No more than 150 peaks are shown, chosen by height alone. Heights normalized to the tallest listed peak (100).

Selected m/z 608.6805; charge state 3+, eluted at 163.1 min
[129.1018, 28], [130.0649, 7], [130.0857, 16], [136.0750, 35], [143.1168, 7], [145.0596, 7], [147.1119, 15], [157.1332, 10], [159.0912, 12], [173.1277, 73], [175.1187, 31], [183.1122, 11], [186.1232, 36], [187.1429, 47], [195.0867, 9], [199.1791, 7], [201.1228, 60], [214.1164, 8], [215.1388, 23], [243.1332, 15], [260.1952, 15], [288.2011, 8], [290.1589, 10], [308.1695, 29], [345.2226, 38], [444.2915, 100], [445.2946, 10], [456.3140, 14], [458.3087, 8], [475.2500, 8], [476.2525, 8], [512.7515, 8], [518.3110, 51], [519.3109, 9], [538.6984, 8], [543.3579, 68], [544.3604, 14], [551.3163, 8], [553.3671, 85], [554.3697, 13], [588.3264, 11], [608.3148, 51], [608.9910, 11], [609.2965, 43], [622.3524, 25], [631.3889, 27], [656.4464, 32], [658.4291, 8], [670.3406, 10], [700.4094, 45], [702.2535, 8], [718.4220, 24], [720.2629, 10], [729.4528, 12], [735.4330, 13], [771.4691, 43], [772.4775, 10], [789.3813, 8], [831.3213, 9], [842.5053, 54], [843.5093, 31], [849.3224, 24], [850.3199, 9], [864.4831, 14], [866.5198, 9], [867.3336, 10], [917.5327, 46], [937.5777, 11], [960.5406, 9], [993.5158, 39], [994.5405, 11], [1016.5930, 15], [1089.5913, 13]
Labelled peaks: 129.1018 y(1)-H2O | 130.0857 y(1)-NH3 | 136.0750 Imm-Y | 147.1119 y(1) | 195.0867 b(2) | 260.1952 y(2) | 290.1589 b(3)-H2O | 308.1695 b(3) | 518.3110 b(5) | 519.3109 b(5) 13C | 551.3163 y(4) | 622.3524 y(5) | 631.3889 b(6) | 700.4094 b(7)-H2O | 718.4220 b(7) | 735.4330 y(6) | 864.4831 y(7) | 960.5406 b(9) | 993.5158 y(8) | 1089.5913 b(10)
Shortlist:
* HGIPLISIEELAQYLK | very high, 99%
Mods: none
Calculated monoisotopic mass: 1823.0193 Da
Explained intensity: 26%
Backbone bonds with an ion: 12 of 15
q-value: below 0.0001
Protein match: 3,4-dihydroxy-2-butanone 4-phosphate synthase (RIB3, Q99258)
Position in protein: 192-207
Measured neutral mass: 1823.020 Da
Order not fixed by the main ion series: H1-G2, P4-L5, Q13-Y14

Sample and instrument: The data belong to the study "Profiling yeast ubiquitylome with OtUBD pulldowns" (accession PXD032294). The sample under study is from Saccharomyces cerevisiae. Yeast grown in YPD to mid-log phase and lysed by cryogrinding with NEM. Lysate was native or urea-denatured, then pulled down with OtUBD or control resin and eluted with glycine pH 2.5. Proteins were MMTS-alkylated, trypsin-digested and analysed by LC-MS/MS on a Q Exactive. Conditions of this sample: material: whole cell lysate, affinity pulldown eluate; medium: YPD; time: mid-exponential phase. Cleavage enzyme: trypsin. Instrument: Q Exactive.